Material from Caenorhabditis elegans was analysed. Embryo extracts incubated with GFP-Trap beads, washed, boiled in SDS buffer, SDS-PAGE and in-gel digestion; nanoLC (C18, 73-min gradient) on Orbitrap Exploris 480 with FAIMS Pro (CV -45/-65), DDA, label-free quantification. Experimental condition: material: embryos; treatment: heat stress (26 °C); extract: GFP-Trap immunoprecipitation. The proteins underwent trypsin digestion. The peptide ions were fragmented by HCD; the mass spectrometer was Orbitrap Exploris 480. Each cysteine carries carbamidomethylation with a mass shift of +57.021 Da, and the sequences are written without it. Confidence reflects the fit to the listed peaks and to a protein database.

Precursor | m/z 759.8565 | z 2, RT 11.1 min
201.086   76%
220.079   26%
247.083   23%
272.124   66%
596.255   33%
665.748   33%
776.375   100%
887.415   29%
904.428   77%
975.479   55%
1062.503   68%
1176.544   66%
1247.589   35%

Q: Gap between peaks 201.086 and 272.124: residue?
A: The gap is 71.038, which matches alanine (A), residue mass 71.037.

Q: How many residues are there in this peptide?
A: The peptide is 15 residues long.

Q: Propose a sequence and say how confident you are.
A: EAAANSAQANSEVEK
Probability: 0.99
Alternatives: none

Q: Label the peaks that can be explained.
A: b2 201.086, b3 272.124, y7 776.375, y8-17 887.415, y8 904.428, y9 975.479, y10 1062.503, y11 1176.544, y12 1247.589

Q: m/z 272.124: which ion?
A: The peak at m/z 272.124 belongs to b3, i.e. the first 3 residues (EAA), charge 1+.

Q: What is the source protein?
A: Protein Phosphatase Four Regulatory subunit (ppfr-2, P91198), residues 114 to 128.

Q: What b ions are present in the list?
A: b2 and b3.